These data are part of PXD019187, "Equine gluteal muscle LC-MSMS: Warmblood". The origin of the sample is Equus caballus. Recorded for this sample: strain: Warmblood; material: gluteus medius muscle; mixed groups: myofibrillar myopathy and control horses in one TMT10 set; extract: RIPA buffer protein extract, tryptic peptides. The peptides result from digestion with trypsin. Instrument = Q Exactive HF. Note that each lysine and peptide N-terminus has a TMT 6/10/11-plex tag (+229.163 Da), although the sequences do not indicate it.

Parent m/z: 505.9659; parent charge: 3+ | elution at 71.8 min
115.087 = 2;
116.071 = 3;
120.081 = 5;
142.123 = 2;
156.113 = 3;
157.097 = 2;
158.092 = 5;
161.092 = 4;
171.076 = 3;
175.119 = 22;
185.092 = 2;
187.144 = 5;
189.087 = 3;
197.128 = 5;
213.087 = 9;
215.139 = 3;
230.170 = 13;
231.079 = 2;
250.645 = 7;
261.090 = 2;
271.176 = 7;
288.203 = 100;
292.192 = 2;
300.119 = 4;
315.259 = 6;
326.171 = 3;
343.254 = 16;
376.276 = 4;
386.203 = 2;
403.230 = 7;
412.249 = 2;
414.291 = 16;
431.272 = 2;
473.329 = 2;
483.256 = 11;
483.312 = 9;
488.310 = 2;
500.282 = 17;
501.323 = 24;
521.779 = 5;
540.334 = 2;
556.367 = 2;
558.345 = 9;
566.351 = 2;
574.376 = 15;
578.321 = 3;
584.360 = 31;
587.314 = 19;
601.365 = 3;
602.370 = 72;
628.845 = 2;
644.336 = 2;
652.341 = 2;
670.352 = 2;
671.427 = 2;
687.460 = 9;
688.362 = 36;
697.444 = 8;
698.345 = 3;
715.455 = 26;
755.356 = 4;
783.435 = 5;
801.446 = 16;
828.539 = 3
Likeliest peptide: IASTILTSPDLR
Posterior probability: 99%
Other candidates: none
PTMs: only the fixed ones; Molecular formula: C64[13C]4H119N16[15N]O21; Monoisotopic mass: 1514.8871 Da; Mass error: -7.4 ppm; Bond coverage: 11 of 11; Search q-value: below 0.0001; Order taken from the database: none
Peak identities:
115.087 = 2 ?;
116.071 = 3 ?;
120.081 = 5 ?;
142.123 = 2 ?;
156.113 = 3 ?;
157.097 = 2 int SP-28;
158.092 = 5 y1-17;
161.092 = 4 int ST-28;
171.076 = 3 int ST-18;
175.119 = 22 y1;
185.092 = 2 int SP;
187.144 = 5 int TI-28;
189.087 = 3 int ST;
197.128 = 5 int TI-18;
213.087 = 9 int PD;
215.139 = 3 int TI;
230.170 = 13 whole tag;
231.079 = 2 ?;
250.645 = 7 y4(2+);
261.090 = 2 ?;
271.176 = 7 y2-17;
288.203 = 100 y2;
292.192 = 2 ?;
300.119 = 4 int SPD;
315.259 = 6 a1;
326.171 = 3 int PDL;
343.254 = 16 b1;
376.276 = 4 ?;
386.203 = 2 y3-17;
403.230 = 7 y3;
412.249 = 2 ?;
414.291 = 16 b2;
431.272 = 2 ?;
473.329 = 2 a3;
483.256 = 11 y4-17;
483.312 = 9 b3-18;
488.310 = 2 ?;
500.282 = 17 y4;
501.323 = 24 b3;
521.779 = 5 ?;
540.334 = 2 ?;
556.367 = 2 ?;
558.345 = 9 ?;
566.351 = 2 ?;
574.376 = 15 a4;
578.321 = 3 y11-18(2+);
584.360 = 31 b4-18;
587.314 = 19 y5;
601.365 = 3 ?;
602.370 = 72 b4;
628.845 = 2 ?;
644.336 = 2 ?;
652.341 = 2 ?;
670.352 = 2 y6-18;
671.427 = 2 ?;
687.460 = 9 a5;
688.362 = 36 y6;
697.444 = 8 b5-18;
698.345 = 3 ?;
715.455 = 26 b5;
755.356 = 4 ?;
783.435 = 5 y7-18;
801.446 = 16 y7;
828.539 = 3 b6